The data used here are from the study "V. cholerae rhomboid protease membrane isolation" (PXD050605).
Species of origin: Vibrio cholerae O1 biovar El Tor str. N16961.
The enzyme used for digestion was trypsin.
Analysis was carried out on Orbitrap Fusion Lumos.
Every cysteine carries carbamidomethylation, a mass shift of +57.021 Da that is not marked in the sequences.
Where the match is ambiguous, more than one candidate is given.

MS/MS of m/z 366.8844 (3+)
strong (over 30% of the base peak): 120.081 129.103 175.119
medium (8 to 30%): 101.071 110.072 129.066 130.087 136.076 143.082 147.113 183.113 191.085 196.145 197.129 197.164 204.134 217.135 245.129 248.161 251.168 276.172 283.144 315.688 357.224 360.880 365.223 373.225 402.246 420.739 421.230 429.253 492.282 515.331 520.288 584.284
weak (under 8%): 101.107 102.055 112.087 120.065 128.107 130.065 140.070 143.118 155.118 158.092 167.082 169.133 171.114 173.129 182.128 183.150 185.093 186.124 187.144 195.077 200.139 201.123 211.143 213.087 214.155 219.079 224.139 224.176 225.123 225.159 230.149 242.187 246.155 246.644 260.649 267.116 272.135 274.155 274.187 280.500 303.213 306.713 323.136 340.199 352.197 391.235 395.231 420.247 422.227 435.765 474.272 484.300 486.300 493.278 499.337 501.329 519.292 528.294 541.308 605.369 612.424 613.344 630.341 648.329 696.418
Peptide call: QIQVEGLRR
Est. probability: 99%
Mods: none | Elemental formula: C46H83N17O14 | Intensity explained: 19% | From protein: RNA polymerase sigma factor RpoS (rpoS, O51804) | Protein positions: 305-313 | Residues whose order the peaks leave open: Q1-I2, G6-R8
Peak identities: {"a1": 101.071, "imm. E": 102.055, "imm. R-NH3": 112.087, "y1-NH3": 158.092, "y1": 175.119, "a2": 214.155, "b2-H2O": 224.139, "b2-NH3": 225.123, "y4^2": 251.168, "y5^2": 315.688, "b3-H2O": 352.197, "precursor-H2O^3": 360.880, "y6^2": 365.223, "y7-H2O^2": 420.247, "y7-NH3^2": 420.739, "y7^2": 429.253, "y4-NH3": 484.300, "y4": 501.329, "y5-NH3": 613.344}